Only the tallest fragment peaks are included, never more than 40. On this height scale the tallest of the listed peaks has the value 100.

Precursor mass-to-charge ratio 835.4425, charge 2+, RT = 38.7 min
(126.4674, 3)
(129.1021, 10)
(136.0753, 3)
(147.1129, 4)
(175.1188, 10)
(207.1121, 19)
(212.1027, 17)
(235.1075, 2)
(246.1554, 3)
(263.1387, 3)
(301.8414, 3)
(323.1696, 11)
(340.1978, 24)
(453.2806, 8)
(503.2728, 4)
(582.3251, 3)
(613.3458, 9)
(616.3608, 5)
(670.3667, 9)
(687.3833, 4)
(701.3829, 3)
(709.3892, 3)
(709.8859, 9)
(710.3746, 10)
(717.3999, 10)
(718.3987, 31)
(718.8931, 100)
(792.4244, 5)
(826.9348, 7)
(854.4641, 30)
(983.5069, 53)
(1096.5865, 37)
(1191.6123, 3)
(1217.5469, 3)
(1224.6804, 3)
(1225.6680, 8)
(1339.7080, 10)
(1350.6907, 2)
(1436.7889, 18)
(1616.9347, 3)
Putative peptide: SFPNKIEHTIAWAR [near certain]
PTMs: none; Chemical formula: C77H116N22O20; Calculated mass: 1668.8736 Da; Precursor error: -1.9 ppm; Cleavages seen: 10 of 13; From protein: Ubiquitin-activating enzyme E1 1 (SMACR_01774, A0A8S9A3E3); Organism: Sordaria macrospora; Neutral mass: 1668.870 Da
Assignments:
| m/z | ion |
|---|---|
| 175.1188 | y_1+ |
| 207.1121 | a_2+ |
| 212.1027 | int. PN |
| 235.1075 | b_2+ |
| 246.1554 | y_2+ |
| 340.1978 | int. PNK |
| 453.2806 | int. PNKI |
| 503.2728 | y_4+ |
| 582.3251 | int. PNKIE |
| 616.3608 | y_5+ |
| 687.3833 | b_6+ |
| 709.3892 | y_12-H2O++ |
| 709.8859 | y_12-NH3++ |
| 717.3999 | y_6+ |
| 718.3987 | y_12++ |
| 826.9348 | p-NH3++ |
| 854.4641 | y_7+ |
| 983.5069 | y_8+ |
| 1096.5865 | y_9+ |
| 1224.6804 | y_10+ |

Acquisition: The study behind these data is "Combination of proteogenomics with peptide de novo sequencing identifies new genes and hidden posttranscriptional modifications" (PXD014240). Sample source (organism): Sordaria macrospora. Proteogenomics study refining the genome annotation of the model fungus Sordaria macrospora by combining database searches, six-frame translation and de novo peptide sequencing. Wild-type mycelium was grown in different media (BMM, CM, SWG) and for different times (2 to 7 days) to cover developmental and physiological states, including detection of A-to-I RNA editing events. The sample: strain: R19027 (wild type); genotype: wild type; genome: PRJNA391581; material: mycelium; time: 7 days; medium: BMM liquid medium; method: trypsin digestion, pH 8. Digest: trypsin.